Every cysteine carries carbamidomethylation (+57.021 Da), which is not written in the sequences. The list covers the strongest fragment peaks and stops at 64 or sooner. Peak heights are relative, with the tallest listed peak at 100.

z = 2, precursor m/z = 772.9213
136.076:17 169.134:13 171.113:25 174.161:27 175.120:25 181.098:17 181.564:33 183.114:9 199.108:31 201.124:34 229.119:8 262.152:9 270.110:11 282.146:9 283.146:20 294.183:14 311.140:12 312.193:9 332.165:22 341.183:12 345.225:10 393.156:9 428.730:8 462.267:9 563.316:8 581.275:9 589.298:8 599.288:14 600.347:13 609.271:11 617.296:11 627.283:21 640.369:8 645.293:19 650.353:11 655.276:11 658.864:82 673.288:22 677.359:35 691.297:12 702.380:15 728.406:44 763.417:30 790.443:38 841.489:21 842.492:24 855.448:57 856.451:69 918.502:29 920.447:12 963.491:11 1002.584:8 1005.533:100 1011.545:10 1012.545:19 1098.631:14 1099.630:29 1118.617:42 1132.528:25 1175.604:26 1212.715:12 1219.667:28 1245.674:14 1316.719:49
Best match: EVPTLSQLNTTVSR (high, 99%)
Modified residues: none
Theoretical neutral mass: 1543.8206 Da
Cleavages seen: 11 of 13
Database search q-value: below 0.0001
Taxon: Saccharomyces cerevisiae
Neutral mass: 1543.828 Da
Stretches of unproven order: E1-V2, T11-V12
Explained peaks: y9 = 1005.533, y12^2 = 658.864, y12 = 1316.719, y10 = 1118.617, y7 = 790.443, y6 = 677.359, a2 = 201.124, y8 = 918.502, y11 = 1219.667, y1 = 175.120, int PTL-H2O = 294.183, y12-NH3^2 = 650.353, y2 = 262.152, int PTL = 312.193, y4 = 462.267, y5 = 563.316, b2 = 229.119, int PTLSQL = 640.369

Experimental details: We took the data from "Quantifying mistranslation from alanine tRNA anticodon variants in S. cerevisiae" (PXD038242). Organism(s): Saccharomyces cerevisiae. Sample conditions: material: cells; medium: medium lacking leucine and uracil. The sample was digested using trypsin. Spectra were acquired by HCD fragmentation; the instrument was Orbitrap Eclipse.